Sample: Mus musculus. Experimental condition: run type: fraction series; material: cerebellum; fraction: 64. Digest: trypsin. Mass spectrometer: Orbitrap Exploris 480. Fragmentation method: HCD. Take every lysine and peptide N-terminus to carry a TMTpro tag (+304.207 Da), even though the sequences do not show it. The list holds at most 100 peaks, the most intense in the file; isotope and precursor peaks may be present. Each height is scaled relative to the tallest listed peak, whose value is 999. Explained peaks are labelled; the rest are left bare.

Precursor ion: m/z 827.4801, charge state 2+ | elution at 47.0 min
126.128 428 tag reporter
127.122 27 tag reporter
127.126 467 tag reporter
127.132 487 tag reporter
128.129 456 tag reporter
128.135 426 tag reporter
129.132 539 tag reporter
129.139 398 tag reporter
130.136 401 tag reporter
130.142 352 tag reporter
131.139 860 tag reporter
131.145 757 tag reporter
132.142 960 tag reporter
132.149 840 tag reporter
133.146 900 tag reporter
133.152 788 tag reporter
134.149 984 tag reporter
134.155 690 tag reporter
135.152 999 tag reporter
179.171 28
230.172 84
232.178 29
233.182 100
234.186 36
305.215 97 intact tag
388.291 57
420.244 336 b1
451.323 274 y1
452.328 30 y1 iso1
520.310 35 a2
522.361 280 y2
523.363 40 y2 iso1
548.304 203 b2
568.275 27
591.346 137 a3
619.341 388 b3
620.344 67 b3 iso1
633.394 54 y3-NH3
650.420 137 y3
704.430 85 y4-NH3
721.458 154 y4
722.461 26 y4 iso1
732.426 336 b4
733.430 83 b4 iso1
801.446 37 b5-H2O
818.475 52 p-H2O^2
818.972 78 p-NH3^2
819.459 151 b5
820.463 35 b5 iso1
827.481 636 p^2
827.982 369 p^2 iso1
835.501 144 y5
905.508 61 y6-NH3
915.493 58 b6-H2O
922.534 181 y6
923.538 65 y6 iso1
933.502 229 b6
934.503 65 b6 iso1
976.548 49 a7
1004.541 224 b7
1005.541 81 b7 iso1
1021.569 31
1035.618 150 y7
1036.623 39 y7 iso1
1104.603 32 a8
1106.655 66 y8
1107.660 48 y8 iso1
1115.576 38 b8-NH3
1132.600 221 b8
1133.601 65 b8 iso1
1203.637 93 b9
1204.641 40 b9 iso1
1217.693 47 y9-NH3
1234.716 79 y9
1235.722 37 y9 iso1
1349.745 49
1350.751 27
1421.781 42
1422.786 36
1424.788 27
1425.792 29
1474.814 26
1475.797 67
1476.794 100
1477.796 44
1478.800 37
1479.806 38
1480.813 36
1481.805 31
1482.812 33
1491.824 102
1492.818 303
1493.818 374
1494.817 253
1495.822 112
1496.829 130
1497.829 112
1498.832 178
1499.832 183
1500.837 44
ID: DQALSNAQAK, probability 0.99
Modified residues: only the fixed ones
Elemental formula: C58[13C]14H122N16[15N]4O23
Intensity explained: 87%
Protein's organism: Mus musculus
Stretches of unproven order: none